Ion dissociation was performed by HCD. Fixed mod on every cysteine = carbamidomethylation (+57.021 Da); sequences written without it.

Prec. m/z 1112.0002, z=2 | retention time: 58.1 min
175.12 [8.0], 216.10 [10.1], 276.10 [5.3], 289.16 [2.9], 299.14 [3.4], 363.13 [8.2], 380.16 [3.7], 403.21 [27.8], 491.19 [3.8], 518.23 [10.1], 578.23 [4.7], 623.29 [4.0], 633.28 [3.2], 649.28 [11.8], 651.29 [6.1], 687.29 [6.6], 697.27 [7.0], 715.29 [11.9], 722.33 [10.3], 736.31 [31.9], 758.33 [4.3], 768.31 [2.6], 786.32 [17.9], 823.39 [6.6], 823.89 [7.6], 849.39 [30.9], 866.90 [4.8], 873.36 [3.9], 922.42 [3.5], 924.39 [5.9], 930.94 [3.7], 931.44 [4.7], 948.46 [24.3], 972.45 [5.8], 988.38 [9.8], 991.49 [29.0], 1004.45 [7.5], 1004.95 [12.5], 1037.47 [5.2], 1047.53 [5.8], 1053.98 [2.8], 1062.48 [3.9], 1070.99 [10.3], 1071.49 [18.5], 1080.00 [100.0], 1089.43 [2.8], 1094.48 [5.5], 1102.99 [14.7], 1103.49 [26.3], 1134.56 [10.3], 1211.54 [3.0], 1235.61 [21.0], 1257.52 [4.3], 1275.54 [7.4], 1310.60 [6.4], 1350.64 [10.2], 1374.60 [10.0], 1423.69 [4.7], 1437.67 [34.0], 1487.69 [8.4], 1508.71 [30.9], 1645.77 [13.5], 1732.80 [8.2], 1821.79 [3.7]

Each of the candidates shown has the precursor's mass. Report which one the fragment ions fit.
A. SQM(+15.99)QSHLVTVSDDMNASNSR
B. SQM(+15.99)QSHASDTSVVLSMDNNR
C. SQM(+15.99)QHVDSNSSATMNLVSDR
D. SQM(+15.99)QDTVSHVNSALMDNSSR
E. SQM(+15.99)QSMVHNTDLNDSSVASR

Answer: B, SQM(+15.99)QSHASDTSVVLSMDNNR. Series b and y, matched ions: 14 for A, 32 for B, 8 for C, 9 for D and 12 for E.

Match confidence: 99%
Fragment assignments: 175.12 y1; 216.10 b2; 276.10 internal QM(+15.99); 289.16 y2; 299.14 b3-64; 363.13 b3; 403.21 y3; 491.19 b4; 518.23 y4; 578.23 b5; 649.28 y5; 651.29 b6-64; 687.29 a6; 697.27 b6-18; 715.29 b6; 722.33 b7-64; 736.31 y6; 758.33 a7; 768.31 b7-18; 786.32 b7; 823.39 y15^2+; 823.89 y15^2+ 13C; 849.39 y7; 866.90 y16^2+; 873.36 b8; 922.42 y17-17^2+; 924.39 b9-64; 930.94 y17^2+; 931.44 y8-17; 948.46 y8; 972.45 y18-64^2+; 988.38 b9; 1004.45 y18^2+; 1004.95 y18^2+ 13C; 1047.53 y9; 1080.00 parent-64^2+; 1089.43 b10; 1102.99 parent-18^2+; 1103.49 parent-17^2+; 1134.56 y10; 1211.54 b12-64; 1235.61 y11; 1257.52 b12-18; 1275.54 b12; 1310.60 b13-64; 1350.64 y12; 1374.60 b13; 1423.69 b14-64; 1437.67 y13; 1487.69 b14; 1508.71 y14; 1645.77 y15; 1732.80 y16